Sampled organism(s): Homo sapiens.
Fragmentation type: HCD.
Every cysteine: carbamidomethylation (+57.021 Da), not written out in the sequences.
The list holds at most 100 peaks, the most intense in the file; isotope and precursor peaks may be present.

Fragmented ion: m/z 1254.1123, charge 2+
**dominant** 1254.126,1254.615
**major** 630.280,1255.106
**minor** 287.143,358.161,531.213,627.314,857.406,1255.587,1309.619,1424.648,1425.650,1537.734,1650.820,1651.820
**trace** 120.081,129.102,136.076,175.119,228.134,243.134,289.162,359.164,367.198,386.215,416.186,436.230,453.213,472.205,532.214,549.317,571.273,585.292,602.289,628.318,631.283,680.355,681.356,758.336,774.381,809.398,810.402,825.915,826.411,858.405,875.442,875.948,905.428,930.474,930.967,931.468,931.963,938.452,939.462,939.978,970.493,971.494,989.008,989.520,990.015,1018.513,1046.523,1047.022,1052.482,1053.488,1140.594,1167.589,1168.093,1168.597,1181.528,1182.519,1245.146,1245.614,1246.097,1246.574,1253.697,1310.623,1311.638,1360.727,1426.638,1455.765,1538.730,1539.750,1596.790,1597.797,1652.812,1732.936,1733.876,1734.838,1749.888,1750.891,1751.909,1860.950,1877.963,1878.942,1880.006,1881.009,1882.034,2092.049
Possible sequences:
1. [Acetyl]-MIEDVQVLLDKENEEMLFNR (confident, 99%)
Error: +0.7 ppm
Explained intensity: 52%
Backbone bonds with an ion: 19 of 19
From protein: Carboxypeptidase A2 (CPA2, P48052)
Species: Homo sapiens
Measured neutral mass: 2506.210 Da
Stretches of unproven order: none
Interpreted peaks: immonium F 120.081, y1 175.119, internal VQ 228.134, internal IE 243.134, b2 287.143, y2 289.162, internal IED 358.161, internal IED 13C 359.164, b3 416.186, y3 436.230, internal EDVQ 472.205, b4 531.213, b4 13C 532.214, y4 549.317, a5 602.289, b5 630.280, b5 13C 631.283, y5 680.355, y5 13C 681.356, b6 758.336, y6 809.398, y6 13C 810.402, y13^2 825.915, y13^2 13C 826.411, b7 857.406, b7 13C 858.405, y14^2 875.442, y14^2 13C 875.948, b15-18^2 905.428, y15-18^2 930.474, y15-17^2 930.967, y15-17^2 13C 931.468, y15-17^2 13C2 931.963, y7 938.452, b8 970.493, b8 13C 971.494, y16^2 989.008, y17^2 1046.523, y17^2 13C 1047.022, y8 1052.482, y8 13C 1053.488, y19^2 1167.589, y19^2 13C 1168.093, y19^2 13C2 1168.597, y9 1181.528, precursor-17^2 1245.614, y10 1309.619, y10 13C 1310.623, y10 13C2 1311.638, y11 1424.648, y11 13C 1425.650, y12 1537.734, y12 13C 1538.730, y13 1650.820, y13 13C 1651.820, y13 13C2 1652.812, y14 1749.888, y14 13C 1750.891, y15 1877.963, y17 2092.049